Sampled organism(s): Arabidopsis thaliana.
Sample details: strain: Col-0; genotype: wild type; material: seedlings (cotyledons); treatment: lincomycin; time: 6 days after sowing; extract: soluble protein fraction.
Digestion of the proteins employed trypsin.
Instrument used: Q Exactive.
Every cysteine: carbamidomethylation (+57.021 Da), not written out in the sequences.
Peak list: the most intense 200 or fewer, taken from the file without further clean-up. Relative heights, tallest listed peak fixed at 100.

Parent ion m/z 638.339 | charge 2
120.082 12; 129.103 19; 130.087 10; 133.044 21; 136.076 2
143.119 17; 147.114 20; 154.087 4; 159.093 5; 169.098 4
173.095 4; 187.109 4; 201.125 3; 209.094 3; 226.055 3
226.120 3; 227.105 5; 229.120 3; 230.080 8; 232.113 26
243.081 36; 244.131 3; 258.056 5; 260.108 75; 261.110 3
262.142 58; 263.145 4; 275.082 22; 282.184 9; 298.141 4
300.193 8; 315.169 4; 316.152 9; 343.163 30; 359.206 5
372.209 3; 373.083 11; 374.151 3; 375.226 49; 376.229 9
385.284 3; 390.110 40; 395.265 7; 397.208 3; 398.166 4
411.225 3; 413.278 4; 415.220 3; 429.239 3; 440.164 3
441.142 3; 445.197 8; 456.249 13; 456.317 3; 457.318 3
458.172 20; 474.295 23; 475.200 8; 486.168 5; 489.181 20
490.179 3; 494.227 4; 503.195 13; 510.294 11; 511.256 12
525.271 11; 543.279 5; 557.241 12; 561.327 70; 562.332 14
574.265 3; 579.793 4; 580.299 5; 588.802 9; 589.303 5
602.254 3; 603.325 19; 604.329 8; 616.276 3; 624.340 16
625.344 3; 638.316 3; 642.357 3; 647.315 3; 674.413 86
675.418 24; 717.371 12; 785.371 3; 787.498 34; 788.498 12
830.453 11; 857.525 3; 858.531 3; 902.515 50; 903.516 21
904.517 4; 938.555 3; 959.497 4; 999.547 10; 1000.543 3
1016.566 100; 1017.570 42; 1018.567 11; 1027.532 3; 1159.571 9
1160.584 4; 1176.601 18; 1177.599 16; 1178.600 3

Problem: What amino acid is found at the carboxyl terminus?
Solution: Lysine, K.

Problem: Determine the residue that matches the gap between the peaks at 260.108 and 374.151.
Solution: The gap comes to 114.043. The residue that fits is asparagine (N), residue mass 114.043.

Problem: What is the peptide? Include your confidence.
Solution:
1. VCNDILSVIDK - high

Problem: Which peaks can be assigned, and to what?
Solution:
- 129.10: y1-18
- 130.09: y1-17
- 133.04: C(cam) immonium
- 147.11: y1
- 169.10: internal SV-18
- 187.11: internal SV
- 201.13: internal LS
- 229.12: internal DI
- 230.08: internal ND
- 232.11: a2
- 244.13: y2-18
- 260.11: b2
- 261.11: b2 13C
- 262.14: y2
- 263.15: y2 13C
- 275.08: internal CN
- 282.18: internal LSV-18
- 300.19: internal LSV
- 343.16: internal NDI
- 374.15: b3
- 375.23: y3
- 376.23: y3 13C
- 390.11: internal CND
- 413.28: internal ILSV
- 415.22: internal SVID
- 429.24: internal DILS
- 456.25: internal NDIL
- 474.30: y4
- 489.18: b4
- 503.20: internal CNDI
- 561.33: y5
- 562.33: y5 13C
- 579.79: y10-18^2
- 580.30: y10-18^2 13C
- 588.80: y10^2
- 589.30: y10^2 13C
- 674.41: y6
- 675.42: y6 13C
- 787.50: y7
- 788.50: y7 13C
- 999.55: y9-17
- 1000.54: y9-17 13C
- 1016.57: y9
- 1017.57: y9 13C
- 1018.57: y9 13C2
- 1159.57: y10-17
- 1160.58: y10-17 13C
- 1176.60: y10
- 1177.60: y10 13C
- 1178.60: y10 13C2

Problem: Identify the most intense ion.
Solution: Identity of m/z 1016.566: y9 - the last 9 residues (NDILSVIDK), charge 1+.

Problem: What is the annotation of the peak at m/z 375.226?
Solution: What appears at m/z 375.226 is y3, namely the last 3 residues (IDK), charge 1+.